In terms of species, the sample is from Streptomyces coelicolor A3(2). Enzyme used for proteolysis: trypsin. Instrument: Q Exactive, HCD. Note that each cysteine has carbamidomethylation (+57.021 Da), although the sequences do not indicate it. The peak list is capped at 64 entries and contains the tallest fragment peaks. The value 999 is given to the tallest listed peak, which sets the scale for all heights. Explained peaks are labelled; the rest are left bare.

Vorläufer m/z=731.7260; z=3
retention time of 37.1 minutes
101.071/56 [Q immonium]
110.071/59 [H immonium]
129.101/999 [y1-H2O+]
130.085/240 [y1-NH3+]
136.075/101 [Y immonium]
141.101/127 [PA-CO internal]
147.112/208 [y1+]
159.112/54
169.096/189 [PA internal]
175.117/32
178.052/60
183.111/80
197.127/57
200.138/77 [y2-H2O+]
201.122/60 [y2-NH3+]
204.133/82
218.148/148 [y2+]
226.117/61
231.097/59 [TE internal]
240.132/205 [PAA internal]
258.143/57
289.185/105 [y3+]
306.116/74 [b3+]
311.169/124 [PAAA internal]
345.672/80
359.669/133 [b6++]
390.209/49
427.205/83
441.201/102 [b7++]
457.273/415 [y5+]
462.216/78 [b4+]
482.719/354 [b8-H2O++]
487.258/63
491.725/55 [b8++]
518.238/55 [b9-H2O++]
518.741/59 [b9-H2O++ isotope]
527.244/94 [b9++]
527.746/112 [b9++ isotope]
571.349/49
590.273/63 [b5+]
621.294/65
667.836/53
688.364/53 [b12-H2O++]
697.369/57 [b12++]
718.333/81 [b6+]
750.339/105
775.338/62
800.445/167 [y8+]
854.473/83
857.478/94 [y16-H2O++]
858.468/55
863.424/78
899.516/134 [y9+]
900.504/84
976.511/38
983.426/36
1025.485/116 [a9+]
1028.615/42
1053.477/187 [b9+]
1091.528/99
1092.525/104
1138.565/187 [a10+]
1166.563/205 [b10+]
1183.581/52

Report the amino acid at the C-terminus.
Lysine, symbol K.

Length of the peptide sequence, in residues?
Length: 20 residues.

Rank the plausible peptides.
[Gln->pyro-Glu]-QGHRQQYTAIKVTEIPAAAK 0.99

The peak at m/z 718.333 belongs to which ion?
The signal at m/z 718.333 corresponds to b6+, namely the first 6 residues (QGHRQQ), charge 1+.

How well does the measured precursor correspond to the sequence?
Theoretical m/z 731.7307; mass error -6.4 ppm.